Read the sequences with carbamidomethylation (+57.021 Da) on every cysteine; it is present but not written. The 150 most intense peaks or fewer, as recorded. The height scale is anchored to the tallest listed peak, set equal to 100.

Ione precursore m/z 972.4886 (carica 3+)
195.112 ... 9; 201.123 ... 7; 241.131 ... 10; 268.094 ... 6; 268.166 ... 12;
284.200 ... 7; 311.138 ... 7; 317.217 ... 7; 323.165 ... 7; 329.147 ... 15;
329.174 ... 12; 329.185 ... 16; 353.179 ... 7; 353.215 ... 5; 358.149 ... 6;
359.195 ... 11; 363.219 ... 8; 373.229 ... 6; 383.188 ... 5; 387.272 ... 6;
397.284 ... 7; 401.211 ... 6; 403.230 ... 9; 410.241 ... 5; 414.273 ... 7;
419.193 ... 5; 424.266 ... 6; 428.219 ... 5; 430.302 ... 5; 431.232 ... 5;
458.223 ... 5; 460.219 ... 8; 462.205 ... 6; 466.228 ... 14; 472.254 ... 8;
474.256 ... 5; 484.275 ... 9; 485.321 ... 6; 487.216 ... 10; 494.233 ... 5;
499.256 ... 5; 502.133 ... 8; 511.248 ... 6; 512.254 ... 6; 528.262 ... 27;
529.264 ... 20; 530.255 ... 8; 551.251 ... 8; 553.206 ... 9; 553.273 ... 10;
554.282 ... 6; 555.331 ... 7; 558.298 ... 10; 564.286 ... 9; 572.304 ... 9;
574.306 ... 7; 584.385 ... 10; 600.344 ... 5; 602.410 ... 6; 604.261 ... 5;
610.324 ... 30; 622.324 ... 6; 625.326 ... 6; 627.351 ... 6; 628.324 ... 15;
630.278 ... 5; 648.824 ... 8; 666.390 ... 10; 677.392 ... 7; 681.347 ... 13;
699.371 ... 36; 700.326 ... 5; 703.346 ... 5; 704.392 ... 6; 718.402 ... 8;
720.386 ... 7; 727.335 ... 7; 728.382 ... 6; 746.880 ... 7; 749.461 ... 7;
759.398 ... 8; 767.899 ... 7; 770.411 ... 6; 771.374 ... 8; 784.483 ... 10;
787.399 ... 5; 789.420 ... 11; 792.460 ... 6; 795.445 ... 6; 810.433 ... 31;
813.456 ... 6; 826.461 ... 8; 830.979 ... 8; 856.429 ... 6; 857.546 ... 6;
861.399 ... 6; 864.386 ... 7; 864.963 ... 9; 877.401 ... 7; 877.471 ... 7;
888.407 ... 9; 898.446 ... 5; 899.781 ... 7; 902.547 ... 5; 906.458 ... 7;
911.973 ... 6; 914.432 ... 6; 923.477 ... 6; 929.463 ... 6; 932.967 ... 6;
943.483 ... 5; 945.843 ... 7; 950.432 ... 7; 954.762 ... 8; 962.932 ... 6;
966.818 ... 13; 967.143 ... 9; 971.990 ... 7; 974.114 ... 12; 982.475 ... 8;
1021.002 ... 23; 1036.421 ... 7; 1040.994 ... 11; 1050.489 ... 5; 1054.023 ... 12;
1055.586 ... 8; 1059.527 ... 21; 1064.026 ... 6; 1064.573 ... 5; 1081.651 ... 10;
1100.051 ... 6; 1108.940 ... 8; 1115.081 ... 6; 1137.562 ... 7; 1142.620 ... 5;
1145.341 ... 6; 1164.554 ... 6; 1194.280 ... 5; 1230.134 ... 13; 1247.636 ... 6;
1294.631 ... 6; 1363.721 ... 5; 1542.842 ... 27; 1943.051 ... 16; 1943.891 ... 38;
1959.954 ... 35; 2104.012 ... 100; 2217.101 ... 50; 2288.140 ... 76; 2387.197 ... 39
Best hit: SIQEAVALGSPGYIANTVGASIDHELM[Oxidation]R
Certainty: very likely, 90%
Modified residues: oxidation on M27
Elemental formula: C125H203N35O43S
Explained intensity: 32%
Observed mass: 2914.444 Da
Residues the ladder does not order: G9-S10, P11-S21, I22-H24, E25-R28
Fragment ions: [(201.123, "b(2)"), (284.200, "internal-VAL"), (311.138, "internal-QEA-18"), (329.147, "internal-QEA"), (329.185, "b(3)"), (431.232, "internal-PGYI"), (458.223, "b(4)"), (511.248, "b(5)-18"), (564.286, "y(4)"), (610.324, "b(6)-18"), (628.324, "b(6)"), (681.347, "b(7)-18"), (699.371, "b(7)"), (929.463, "y(7)"), (943.483, "y(27)(3+)"), (966.818, "precursor-17(3+)"), (1100.051, "y(21)-18(2+)"), (1959.954, "y(18)"), (2104.012, "y(20)"), (2217.101, "y(21)"), (2288.140, "y(22)"), (2387.197, "y(23)")]

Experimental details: Species: Caulobacter vibrioides NA1000. The sample: strain: NA1000; material: whole cells. The sample was digested using trypsin. Analysis was carried out on timsTOF Pro.